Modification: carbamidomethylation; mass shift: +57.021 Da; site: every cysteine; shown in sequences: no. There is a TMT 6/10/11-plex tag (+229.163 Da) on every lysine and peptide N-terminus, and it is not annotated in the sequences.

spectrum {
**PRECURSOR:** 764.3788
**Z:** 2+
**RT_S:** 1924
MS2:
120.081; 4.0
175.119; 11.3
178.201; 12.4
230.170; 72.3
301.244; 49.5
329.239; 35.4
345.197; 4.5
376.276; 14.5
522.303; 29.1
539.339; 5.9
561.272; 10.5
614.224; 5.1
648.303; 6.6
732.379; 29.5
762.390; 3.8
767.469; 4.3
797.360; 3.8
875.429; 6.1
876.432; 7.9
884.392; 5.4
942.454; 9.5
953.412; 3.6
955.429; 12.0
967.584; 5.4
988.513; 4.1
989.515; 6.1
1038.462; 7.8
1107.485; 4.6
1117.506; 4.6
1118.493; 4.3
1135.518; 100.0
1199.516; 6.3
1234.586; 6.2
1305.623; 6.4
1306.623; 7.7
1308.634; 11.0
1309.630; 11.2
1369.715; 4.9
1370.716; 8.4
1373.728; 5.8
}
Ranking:
1. VPM(+15.99)ASCDFSIR (confidence 99%)
Matched intensity: 68%; Bond coverage: 6 of 10; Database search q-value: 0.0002; Species: Mus musculus; Precursor neutral mass: 1526.743 Da; Order not fixed by the main ion series: P2-M3, C6-D7, F8-I10
Fragment ions: 120.081 = F immonium | 175.119 = y1 | 230.170 = cleaved tag | 301.244 = a1 | 329.239 = b1 | 522.303 = y4 | 732.379 = prec-CH4SO++ | 797.360 = y6 | 884.392 = y7 | 942.454 = b7-CH4SO | 955.429 = y8 | 1038.462 = y9-CH4SO | 1135.518 = b8-H2O | 1199.516 = y10
Probable second peptide in the scan: DTDSINLYK/2 at m/z 763.93, with 376.276 = y1 | 539.339 = y2 | 561.272 = b3 | 648.303 = b4 | 875.429 = b6 | 988.513 = b7

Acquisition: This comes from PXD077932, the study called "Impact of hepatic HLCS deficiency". Taxon: Mus musculus. Sample conditions: run type: fraction series; material: liver; genotype: Hlcs floxed; time: 24 h fasted; tmt mix: eGFP-injected control and iCre-injected Hlcs liver knockout; fraction: 1. Digestion protease: trypsin. Instrument: Orbitrap Fusion Lumos (fragmentation by HCD).